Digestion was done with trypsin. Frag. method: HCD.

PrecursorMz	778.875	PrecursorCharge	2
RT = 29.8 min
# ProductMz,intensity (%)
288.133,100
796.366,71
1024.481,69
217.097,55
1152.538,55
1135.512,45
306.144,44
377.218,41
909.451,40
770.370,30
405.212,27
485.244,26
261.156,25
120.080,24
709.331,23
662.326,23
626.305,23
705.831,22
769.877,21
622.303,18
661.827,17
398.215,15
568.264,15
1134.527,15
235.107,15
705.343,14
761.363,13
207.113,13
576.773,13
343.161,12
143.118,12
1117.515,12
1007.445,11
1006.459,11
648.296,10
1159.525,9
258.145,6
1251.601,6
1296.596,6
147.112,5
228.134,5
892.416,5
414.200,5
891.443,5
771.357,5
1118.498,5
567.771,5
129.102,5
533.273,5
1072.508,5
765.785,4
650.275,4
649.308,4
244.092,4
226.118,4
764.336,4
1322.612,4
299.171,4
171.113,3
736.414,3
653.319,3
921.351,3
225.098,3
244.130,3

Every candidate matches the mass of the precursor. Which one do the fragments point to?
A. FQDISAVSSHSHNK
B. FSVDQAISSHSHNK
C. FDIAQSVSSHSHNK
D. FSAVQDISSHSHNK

D.

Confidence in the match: near certain, 99%
Marked peaks:
ion	m/z
imm(F)	120.080
y1-H2O	129.102
int(AV-CO)	143.118
y1	147.112
int(AV)	171.113
a2	207.113
b2-H2O	217.097
int(SH)	225.098
int(VQ)	228.134
b2	235.107
int(QD)	244.092
y2-NH3	244.130
int(SAV)	258.145
y2	261.156
b3-H2O	288.133
int(AVQ)	299.171
b3	306.144
int(VQD)	343.161
a4	377.218
y3	398.215
b4	405.212
int(AVQD)	414.200
y4	485.244
b5	533.273
y10-H2O++	567.771
y10-NH3++	568.264
y10++	576.773
y5	622.303
y11++	626.305
b6	648.296
y12-NH3++	653.319
y12++	661.827
y12++ iso1	662.326
y13++	705.343
b13++	705.831
y6	709.331
prec-H2O++	769.877
prec-NH3++	770.370
y7	796.366
y8-H2O	891.443
y8-NH3	892.416
y8	909.451
y9-H2O	1006.459
y9-NH3	1007.445
y9	1024.481
b10	1072.508
y10-H2O	1134.527
y10-NH3	1135.512
y10	1152.538
b11	1159.525
y11	1251.601
b12	1296.596